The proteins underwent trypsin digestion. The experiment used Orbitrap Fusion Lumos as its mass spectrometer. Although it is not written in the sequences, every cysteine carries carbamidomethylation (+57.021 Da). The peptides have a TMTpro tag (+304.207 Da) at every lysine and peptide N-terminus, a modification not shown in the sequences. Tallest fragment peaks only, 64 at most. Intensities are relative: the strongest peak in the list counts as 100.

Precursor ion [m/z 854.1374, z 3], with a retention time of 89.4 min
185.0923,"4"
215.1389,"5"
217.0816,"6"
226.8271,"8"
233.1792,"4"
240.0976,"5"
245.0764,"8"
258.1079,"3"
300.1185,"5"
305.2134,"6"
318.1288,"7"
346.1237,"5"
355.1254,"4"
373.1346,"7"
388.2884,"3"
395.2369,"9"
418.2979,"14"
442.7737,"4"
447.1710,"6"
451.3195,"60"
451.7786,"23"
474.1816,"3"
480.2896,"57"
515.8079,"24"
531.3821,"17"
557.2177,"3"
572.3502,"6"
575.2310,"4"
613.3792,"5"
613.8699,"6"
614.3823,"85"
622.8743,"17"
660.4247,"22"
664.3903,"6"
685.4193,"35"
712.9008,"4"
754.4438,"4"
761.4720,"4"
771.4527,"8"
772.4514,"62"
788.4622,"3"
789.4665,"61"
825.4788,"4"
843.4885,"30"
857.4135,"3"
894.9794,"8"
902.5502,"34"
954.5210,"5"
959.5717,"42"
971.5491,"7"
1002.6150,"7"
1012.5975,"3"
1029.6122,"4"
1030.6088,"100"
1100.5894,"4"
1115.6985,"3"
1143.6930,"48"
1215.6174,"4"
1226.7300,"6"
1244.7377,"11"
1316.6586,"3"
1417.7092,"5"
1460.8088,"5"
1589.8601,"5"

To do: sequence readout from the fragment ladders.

Taking the precursor at m/z 854.1374 with its charge of 3+, we get a neutral mass of 2559.390 Da.

From the C-terminus, the y series, with water plus one proton (19.018) as its origin:
y1 451.3195: +432.3017 = K(+304.21)
y2 614.3823: +163.0628 = Y
y3 685.4193: +71.0370 = A
y4 772.4514: +87.0321 = S
y5 843.4885: +71.0371 = A
y6 971.5491: +128.0606 = Q
y7 1100.5894: +129.0403 = E
y8 1215.6174: +115.0280 = D
y9 1316.6586: +101.0412 = T
y10 1417.7092: +101.0506 = T
Spacing between the final y ion and MH+: 1142.69 = residues left unassigned

Beginning at a proton (1.007), read the b ions from the N-terminus:
b1 418.2979: +417.2906 = L/I with the terminal +304.21
b2 531.3821: +113.0842 = L/I
b3 660.4247: +129.0426 = E
b4 789.4665: +129.0418 = E
b5 902.5502: +113.0837 = L/I
b6 959.5717: +57.0215 = G
b7 1030.6088: +71.0371 = A
b8 1143.6930: +113.0842 = L/I
b9 1244.7377: +101.0447 = T
b11 1460.8088: +216.0711 = a gap consistent with D + T, or E + S
b12 1589.8601: +129.0513 = E

Record: peptide LLEELGAITTDEQASAYK, matched; mass 2559.393 Da, calculated. The ladders do not distinguish L from I.

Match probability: 99%
Fragment matches: 1030.6088 = b7 | 614.3823 = y2 | 772.4514 = y4 | 789.4665 = b4 | 451.3195 = y1 | 1143.6930 = b8 | 959.5717 = b6 | 685.4193 = y3 | 902.5502 = b5 | 843.4885 = y5 | 660.4247 = b3 | 531.3821 = b2 | 418.2979 = b1 | 1244.7377 = b9 | 245.0764 = internal-DE | 771.4527 = b4-H2O | 1002.6150 = a7 | 971.5491 = y6 | 373.1346 = internal-DEQ | 318.1288 = internal-TTD | 305.2134 = whole tag | 217.0816 = internal-TD | 447.1710 = internal-TTDE | 1226.7300 = b9-H2O | 1460.8088 = b11 | 215.1389 = internal-IT | 300.1185 = internal-TTD-H2O | 346.1237 = internal-TDE | 240.0976 = internal-EQ-H2O | 954.5210 = y6-NH3 | 1589.8601 = b12 | 1417.7092 = y10 | 1100.5894 = y7 | 1215.6174 = y8 | 754.4438 = y4-H2O | 825.4788 = y5-H2O | 761.4720 = a4 | 355.1254 = internal-DEQ-H2O | 474.1816 = internal-TDEQ | 1012.5975 = b7-H2O | 1115.6985 = a8 | 258.1079 = internal-EQ | 1316.6586 = y9